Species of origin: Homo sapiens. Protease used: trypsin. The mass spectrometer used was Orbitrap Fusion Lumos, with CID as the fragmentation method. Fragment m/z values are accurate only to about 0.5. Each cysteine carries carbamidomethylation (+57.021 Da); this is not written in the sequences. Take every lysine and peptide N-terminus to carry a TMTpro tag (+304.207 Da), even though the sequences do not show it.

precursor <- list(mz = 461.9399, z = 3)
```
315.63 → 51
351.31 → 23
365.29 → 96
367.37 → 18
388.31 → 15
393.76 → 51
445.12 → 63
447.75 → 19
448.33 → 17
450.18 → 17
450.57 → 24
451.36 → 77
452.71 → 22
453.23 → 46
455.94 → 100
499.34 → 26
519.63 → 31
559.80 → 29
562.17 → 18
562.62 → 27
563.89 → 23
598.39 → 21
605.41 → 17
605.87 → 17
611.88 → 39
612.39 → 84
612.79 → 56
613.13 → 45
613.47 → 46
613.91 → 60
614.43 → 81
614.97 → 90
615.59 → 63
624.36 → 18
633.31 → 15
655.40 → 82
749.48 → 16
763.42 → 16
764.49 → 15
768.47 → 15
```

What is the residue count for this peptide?
The peptide is 7 residues long.

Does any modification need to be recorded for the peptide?
None.

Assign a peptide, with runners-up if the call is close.
GHMVGFK
Probability: 0.98

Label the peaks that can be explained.
b4^2	365.29
b5^2	393.76
y1	451.36
prec-H2O^3	455.94
b2	499.34
y2	598.39
y3	655.40
b5-H2O	768.47

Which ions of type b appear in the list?
b2, b4 and b5.

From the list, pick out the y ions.
y1, y2 and y3.

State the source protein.
Integrin beta-4 (ITGB4, P16144), residues 752 to 758.